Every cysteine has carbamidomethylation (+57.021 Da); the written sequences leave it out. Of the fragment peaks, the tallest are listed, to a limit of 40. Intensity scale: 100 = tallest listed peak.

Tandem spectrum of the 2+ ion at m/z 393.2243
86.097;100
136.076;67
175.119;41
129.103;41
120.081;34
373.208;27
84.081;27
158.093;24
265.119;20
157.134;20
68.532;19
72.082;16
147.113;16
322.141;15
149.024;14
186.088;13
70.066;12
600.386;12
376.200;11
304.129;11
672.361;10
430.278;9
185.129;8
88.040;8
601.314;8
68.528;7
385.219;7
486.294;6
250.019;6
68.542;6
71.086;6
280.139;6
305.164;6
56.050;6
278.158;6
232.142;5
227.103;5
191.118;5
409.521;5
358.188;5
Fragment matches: 147.113 -> y1; 373.208 -> y3; 486.294 -> y4; 601.314 -> y5; 672.361 -> y6; 185.129 -> b2; 129.103 -> y1-18; 157.134 -> a2; 70.066 -> imm P; 84.081 -> imm K-17; 86.097 -> imm L/I; 88.040 -> imm D
Peptide call: LADLPEK (high, 99%)
PTMs: none
Chemical formula: C35H60N8O12
Precursor error: +1.2 ppm
Order not shown by the fragments: P5-E6

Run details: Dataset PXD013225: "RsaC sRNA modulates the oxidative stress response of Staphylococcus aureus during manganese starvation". Sample from Staphylococcus aureus. Recorded for this sample: material: cytoplasmic proteins; method: label-free nanoLC-MS/MS. The proteins had been digested by trypsin.